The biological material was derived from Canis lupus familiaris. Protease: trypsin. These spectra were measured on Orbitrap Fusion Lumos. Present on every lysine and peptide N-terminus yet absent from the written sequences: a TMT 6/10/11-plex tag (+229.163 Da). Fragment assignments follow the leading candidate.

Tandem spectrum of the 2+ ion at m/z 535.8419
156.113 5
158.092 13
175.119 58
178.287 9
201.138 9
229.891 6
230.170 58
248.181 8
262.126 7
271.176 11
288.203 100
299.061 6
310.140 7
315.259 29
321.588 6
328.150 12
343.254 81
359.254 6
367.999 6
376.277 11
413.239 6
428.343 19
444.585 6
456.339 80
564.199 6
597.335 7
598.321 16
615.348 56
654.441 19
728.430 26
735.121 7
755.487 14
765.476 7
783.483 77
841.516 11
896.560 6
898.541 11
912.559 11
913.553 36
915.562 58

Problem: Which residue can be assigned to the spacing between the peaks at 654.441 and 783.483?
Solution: Here the gap is 129.042, a match for glutamate (E) with its residue mass of 129.043.

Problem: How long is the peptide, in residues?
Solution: 7 residues long.

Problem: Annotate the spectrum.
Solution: 158.092 = y1-NH3, 175.119 = y1, 230.170 = tag ion, 271.176 = y2-NH3, 288.203 = y2, 310.140 = int(PTE-H2O), 315.259 = a1, 328.150 = int(PTE), 343.254 = b1, 428.343 = a2, 456.339 = b2, 597.335 = y5-H2O, 598.321 = y5-NH3, 615.348 = y5, 654.441 = b4, 728.430 = y6, 755.487 = a5, 765.476 = b5-H2O, 783.483 = b5, 896.560 = b6

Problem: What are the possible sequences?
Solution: LIPTELR, probable

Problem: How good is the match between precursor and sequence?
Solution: The computed m/z is 535.8422; the error is therefore -0.5 ppm.

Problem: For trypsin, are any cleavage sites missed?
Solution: Zero.

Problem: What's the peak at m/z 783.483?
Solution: That's b5 at m/z 783.483, in other words the first 5 residues (LIPTE), charge 1+.

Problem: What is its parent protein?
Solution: IMP U3 small nucleolar ribonucleoprotein 4 (IMP4, A0A8C0P4Y5), residues 41 to 47; it is shared, with other genes numbering 1.